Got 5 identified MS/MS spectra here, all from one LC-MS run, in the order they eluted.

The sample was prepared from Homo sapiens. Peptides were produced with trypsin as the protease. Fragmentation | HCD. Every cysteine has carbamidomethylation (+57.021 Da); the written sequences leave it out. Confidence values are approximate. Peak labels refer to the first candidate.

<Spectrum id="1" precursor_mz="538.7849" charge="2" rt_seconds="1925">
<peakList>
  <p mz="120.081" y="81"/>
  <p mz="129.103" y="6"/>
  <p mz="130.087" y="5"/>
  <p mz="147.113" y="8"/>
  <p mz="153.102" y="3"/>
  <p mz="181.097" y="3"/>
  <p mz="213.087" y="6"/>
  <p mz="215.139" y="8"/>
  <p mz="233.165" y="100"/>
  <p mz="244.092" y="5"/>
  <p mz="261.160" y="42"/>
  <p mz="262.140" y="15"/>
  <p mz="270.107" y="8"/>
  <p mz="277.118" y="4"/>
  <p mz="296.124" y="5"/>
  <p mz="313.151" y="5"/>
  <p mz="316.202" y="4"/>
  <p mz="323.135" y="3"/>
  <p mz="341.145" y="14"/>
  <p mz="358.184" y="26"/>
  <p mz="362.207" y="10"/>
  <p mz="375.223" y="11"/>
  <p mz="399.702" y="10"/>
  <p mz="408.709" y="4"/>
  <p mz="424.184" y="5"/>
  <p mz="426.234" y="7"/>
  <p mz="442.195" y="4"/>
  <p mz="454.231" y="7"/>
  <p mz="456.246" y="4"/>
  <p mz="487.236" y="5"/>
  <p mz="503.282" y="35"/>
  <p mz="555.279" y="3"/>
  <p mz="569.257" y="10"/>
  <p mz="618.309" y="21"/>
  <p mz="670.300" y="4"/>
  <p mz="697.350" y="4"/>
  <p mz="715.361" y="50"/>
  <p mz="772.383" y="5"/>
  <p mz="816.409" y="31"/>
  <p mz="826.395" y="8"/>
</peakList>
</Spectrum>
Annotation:
147.113	y1 +K
262.140	y2 +D
375.223	y3 +I
503.282	y5 +GA
618.309	y6 +D
715.361	y7 +P
358.184	y7++
816.409	y8 +T
408.709	y8++
261.160	b2 +FL
362.207	b3 +T
129.103	y1-H2O
130.087	y1-NH3
697.350	y7-H2O
399.702	y8-H2O++
456.246	y9-H2O++
233.165	a2
213.087	internal-PD
215.139	internal-LT
244.092	internal-DGA
270.107	internal-PDG
341.145	internal-PDGA
454.231	internal-PDGAI
569.257	internal-PDGAID
120.081	imm. F
Interpretation: FLTPDGAIDK
Confidence in the match: 0.99

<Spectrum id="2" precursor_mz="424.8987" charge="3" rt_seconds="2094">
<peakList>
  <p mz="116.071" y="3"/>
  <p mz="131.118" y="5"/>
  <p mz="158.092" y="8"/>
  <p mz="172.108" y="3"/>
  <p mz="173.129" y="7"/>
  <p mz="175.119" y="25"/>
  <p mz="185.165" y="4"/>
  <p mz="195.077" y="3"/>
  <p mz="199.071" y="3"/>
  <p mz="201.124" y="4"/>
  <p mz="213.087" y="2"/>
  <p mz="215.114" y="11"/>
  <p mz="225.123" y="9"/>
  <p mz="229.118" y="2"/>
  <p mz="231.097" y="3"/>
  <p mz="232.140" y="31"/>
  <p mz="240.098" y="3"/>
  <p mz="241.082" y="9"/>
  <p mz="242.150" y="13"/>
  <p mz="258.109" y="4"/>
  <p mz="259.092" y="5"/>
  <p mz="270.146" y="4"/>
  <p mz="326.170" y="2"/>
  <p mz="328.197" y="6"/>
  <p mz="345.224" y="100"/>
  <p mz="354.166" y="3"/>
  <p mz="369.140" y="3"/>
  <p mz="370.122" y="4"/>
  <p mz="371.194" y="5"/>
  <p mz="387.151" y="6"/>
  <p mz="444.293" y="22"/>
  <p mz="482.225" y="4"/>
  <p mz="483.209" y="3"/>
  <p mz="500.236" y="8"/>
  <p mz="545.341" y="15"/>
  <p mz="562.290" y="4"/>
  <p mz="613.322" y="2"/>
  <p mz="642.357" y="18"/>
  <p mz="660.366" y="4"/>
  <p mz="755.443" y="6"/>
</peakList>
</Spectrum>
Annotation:
175.119	y1 +R
232.140	y2 +G
345.224	y3 +I
444.293	y4 +V
545.341	y5 +T
660.366	y6 +D
242.150	b2 +IQ
371.194	b3 +E
500.236	b4 +E
613.322	b5 +L
158.092	y1-NH3
215.114	y2-NH3
328.197	y3-NH3
642.357	y6-H2O
755.443	y7-H2O
225.123	b2-NH3
354.166	b3-NH3
482.225	b4-H2O
483.209	b4-NH3
173.129	internal-TV-CO
201.124	internal-TV
229.118	internal-LD
231.097	internal-EE-CO
240.098	internal-QE-H2O
241.082	internal-EE-H2O
258.109	internal-QE
259.092	internal-EE
369.140	internal-QEE-H2O
387.151	internal-QEE
Interpretation: IQEELDTVIGR
Confidence in the match: 0.99

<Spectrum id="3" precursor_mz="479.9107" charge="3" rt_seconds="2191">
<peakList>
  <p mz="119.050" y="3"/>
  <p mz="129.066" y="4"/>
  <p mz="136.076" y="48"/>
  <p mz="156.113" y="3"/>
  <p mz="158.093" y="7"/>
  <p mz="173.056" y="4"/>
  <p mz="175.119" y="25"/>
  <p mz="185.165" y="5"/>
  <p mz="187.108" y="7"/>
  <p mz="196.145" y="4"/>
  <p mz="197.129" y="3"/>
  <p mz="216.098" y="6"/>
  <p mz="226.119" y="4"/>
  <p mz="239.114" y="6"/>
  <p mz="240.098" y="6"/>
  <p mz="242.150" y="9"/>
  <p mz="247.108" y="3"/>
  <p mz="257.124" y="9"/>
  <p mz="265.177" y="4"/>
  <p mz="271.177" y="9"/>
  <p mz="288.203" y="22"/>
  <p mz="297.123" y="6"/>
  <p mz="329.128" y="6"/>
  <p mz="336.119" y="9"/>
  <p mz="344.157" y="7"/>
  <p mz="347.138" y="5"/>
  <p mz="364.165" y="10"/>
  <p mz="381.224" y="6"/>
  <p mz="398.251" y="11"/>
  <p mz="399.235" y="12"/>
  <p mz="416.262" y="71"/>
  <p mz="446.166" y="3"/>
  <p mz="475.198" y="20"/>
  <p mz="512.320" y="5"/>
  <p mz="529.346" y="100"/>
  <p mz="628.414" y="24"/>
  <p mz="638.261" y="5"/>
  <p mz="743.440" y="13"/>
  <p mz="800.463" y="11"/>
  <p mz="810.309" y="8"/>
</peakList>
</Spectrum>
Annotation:
175.119	y1 +R
288.203	y2 +I
416.262	y3 +Q
529.346	y4 +L
265.177	y4++
628.414	y5 +V
743.440	y6 +D
800.463	y7 +G
347.138	b3 +MSQ
475.198	b4 +Q
638.261	b5 +Y
810.309	b7 +GD
158.093	y1-NH3
271.177	y2-NH3
398.251	y3-H2O
399.235	y3-NH3
512.320	y4-NH3
329.128	b3-H2O
173.056	internal-GD
216.098	internal-SQ
242.150	internal-LQ
257.124	internal-QQ
336.119	internal-YGD
344.157	internal-SQQ
136.076	imm. Y
Interpretation: MSQQYGDVLQIR
Confidence in the match: 0.99

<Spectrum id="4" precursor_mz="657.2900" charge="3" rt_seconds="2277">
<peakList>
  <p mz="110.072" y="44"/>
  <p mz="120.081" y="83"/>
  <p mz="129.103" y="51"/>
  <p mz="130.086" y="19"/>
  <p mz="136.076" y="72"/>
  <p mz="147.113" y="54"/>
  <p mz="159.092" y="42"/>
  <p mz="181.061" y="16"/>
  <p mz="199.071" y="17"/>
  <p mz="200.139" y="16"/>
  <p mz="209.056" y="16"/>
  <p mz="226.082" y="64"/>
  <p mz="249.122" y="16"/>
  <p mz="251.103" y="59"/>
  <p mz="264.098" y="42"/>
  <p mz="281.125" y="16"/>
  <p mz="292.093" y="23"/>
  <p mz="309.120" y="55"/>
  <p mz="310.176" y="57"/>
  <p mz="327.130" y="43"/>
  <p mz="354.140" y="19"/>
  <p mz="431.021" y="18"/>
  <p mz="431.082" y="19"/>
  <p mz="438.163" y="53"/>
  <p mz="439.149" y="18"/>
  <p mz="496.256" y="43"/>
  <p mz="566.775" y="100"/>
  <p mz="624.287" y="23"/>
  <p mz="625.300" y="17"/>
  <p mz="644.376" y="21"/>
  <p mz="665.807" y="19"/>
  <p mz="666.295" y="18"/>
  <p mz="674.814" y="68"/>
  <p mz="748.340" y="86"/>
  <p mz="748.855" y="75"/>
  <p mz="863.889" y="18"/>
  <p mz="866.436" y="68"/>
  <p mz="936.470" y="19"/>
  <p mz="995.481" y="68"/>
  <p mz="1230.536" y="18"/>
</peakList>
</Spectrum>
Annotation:
147.113	y1 +K
310.176	y2 +Y
496.256	y3 +W
625.300	y4 +E
866.436	y6 +LQ
995.481	y7 +E
566.775	y8++ +H
624.287	y9++ +D
674.814	y10++ +T
748.340	y11++ +F
129.103	y1-H2O
130.086	y1-NH3
1230.536	y9-NH3
665.807	y10-H2O++
666.295	y10-NH3++
226.082	b2-H2O
327.130	b3-H2O
249.122	internal-FT
354.140	internal-TDH
110.072	imm. H
120.081	imm. F
136.076	imm. Y
159.092	imm. W
Interpretation: ENTEFTDHELQEWYK at M+1
Confidence in the match: 0.90

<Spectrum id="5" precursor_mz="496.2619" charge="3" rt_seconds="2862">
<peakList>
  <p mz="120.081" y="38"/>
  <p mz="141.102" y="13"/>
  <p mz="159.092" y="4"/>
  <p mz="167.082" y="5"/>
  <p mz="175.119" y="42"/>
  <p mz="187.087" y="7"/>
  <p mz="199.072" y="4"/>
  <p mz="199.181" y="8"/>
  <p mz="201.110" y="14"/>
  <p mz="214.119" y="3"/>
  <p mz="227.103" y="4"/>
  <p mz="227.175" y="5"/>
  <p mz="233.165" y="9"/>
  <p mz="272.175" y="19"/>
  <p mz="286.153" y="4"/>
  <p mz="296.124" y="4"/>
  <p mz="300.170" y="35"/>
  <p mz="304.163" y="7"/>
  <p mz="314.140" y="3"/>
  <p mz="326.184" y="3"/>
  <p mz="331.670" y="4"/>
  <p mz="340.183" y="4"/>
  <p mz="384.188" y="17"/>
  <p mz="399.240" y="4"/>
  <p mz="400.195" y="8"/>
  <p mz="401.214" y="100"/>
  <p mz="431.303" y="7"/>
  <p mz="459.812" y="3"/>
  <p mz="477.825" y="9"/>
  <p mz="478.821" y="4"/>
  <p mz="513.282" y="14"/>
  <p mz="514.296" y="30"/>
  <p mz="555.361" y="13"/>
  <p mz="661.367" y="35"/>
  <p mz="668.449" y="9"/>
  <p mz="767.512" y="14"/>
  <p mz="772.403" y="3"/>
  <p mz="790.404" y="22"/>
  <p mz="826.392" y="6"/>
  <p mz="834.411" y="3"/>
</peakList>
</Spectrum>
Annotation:
175.119	y1 +R
304.163	y2 +E
401.214	y3 +P
201.110	y3++
514.296	y4 +L
661.367	y5 +F
790.404	y6 +E
300.170	b2 +LW
399.240	b3 +V
513.282	b4 +N
286.153	y2-H2O
384.188	y3-NH3
772.403	y6-H2O
272.175	a2
214.119	internal-VN
227.103	internal-PE
400.195	internal-WVN
120.081	imm. F
159.092	imm. W
Interpretation: LWVNPSEFLPER
Confidence in the match: 0.99